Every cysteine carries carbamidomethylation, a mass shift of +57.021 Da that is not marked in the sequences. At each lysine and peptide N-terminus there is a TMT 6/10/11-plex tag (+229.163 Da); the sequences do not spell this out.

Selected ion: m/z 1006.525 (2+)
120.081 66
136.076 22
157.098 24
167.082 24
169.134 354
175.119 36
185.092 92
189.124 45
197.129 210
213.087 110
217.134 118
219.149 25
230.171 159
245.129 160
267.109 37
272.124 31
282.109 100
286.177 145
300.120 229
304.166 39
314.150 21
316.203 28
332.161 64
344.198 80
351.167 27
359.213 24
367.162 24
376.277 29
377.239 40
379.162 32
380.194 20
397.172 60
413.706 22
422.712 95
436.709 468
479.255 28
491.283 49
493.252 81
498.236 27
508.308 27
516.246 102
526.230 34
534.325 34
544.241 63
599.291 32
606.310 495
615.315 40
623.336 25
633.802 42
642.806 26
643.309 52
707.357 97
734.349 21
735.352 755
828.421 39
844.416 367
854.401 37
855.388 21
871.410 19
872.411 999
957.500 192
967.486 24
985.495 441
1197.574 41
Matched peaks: immonium F (120.081), int. SP-CO (157.098), int. SP-H2O (167.082), int. VP-CO (169.134), int. SP (185.092), y2 (189.124), int. VP (197.129), int. PD (213.087), int. PF-CO (217.134), intact tag (230.171), int. PF (245.129), int. EH (267.109), int. PDS-H2O (282.109), y3 (286.177), int. PDS (300.120), int. SPF-H2O (314.150), int. SPF (332.161), int. PFV (344.198), b1 (377.239), int. EHI (380.194), int. PDSP (397.172), b2 (491.283), int. PDSPF (544.241), b8++ (599.291), b3 (606.310), b9-H2O++ (633.802), b9++ (642.806), int. PDSPFV (643.309), a4 (707.357), b4 (735.352), a5 (844.416), b5-H2O (854.401), b5-NH3 (855.388), b5 (872.411), a6 (957.500), b6-H2O (967.486), b6 (985.495), b8 (1197.574)
ID: FNDEHIPDSPFVVPVA
Reliability: 0.99
Modified residues: only the fixed ones
Monoisotopic mass: 2011.0254 Da
Matched intensity: 81%
Bonds covered: 10 of 15
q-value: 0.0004
Organism: Mus musculus
Cleavage: one end was not made by the enzyme
Stretches of unproven order: P7-D8, P10-V13, V15-A16

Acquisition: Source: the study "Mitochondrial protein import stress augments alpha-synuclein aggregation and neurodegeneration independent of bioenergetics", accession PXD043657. Source species: Mus musculus. Sample conditions: material: spinal cord, Triton X-100 insoluble fraction; extract: 0.5% Triton X-100 insoluble fraction. Digestion enzyme: trypsin. Instrument used: Orbitrap Fusion Lumos.